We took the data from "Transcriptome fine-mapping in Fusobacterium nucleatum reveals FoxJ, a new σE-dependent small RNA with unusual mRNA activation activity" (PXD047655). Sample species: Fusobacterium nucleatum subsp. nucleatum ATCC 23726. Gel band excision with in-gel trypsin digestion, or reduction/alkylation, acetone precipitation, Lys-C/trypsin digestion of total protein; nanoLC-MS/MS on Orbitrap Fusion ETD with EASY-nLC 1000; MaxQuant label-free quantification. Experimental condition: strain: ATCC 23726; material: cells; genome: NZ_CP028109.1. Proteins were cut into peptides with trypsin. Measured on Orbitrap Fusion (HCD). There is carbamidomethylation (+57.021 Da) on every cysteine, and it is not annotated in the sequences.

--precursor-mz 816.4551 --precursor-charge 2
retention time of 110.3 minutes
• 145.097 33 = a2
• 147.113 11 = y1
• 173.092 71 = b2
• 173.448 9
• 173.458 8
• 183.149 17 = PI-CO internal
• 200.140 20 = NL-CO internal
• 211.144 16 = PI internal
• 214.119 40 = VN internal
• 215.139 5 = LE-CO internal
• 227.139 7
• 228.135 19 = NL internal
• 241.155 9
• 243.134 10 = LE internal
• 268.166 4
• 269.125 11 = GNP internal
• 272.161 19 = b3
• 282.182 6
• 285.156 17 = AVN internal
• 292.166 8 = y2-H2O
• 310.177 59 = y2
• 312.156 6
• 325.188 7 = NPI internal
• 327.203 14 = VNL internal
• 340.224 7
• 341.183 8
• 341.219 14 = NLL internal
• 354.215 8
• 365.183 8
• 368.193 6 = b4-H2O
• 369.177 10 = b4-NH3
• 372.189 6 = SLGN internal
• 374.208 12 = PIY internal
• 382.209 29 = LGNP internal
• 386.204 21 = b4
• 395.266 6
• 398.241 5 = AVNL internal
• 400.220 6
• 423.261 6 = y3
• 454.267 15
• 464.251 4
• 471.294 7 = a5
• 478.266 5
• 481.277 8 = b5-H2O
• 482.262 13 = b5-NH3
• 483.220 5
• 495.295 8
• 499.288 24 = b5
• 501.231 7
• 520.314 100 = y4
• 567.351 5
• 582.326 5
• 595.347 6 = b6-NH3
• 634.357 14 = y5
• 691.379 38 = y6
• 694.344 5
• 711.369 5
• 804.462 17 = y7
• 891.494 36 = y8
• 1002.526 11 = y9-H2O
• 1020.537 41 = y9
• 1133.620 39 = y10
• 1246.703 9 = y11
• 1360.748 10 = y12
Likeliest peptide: TAVNLLESLGNPIYK
Confidence in the match: 99%
Competing matches: nothing close
Share of listed intensity explained: 85%; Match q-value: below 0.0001